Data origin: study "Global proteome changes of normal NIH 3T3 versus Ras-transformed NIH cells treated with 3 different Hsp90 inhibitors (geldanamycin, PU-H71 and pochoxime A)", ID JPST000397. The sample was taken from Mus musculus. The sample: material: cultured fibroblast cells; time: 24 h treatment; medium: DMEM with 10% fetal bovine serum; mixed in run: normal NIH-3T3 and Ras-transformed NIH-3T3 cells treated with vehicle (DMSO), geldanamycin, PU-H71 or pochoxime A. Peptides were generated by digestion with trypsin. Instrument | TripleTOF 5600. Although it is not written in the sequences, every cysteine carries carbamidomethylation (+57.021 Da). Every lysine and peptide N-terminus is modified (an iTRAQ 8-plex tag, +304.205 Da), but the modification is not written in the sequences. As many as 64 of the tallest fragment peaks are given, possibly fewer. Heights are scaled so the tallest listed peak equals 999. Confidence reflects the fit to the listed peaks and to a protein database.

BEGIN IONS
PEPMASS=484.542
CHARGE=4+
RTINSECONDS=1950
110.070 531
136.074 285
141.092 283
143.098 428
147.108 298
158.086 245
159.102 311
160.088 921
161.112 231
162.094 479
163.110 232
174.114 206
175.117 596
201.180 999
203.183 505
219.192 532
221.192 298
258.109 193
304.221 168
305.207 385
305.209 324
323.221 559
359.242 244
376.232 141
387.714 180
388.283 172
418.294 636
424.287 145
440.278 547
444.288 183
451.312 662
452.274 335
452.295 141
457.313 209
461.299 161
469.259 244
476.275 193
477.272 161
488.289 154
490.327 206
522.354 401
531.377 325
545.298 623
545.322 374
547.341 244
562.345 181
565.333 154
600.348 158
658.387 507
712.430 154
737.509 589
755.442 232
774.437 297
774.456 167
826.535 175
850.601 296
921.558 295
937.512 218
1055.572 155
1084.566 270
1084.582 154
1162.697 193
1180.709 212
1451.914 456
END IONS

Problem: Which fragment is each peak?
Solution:
y1 +R 175.117
y3 +AL 359.242
y4 +E 488.289
y5 +G 545.298
y6 +L 658.387
y7 +P 755.442
b1 +K 737.509
b2 +L 850.601
b3^2 +E 490.327
b4^2 +N 547.341
b5 +S 1180.709
b5-18 1162.697
whole tag 305.209

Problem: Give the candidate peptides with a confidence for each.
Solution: KLENSPLGEALR (very strong, 99%)

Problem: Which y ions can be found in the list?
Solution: y1, y3, y4, y5, y6 and y7.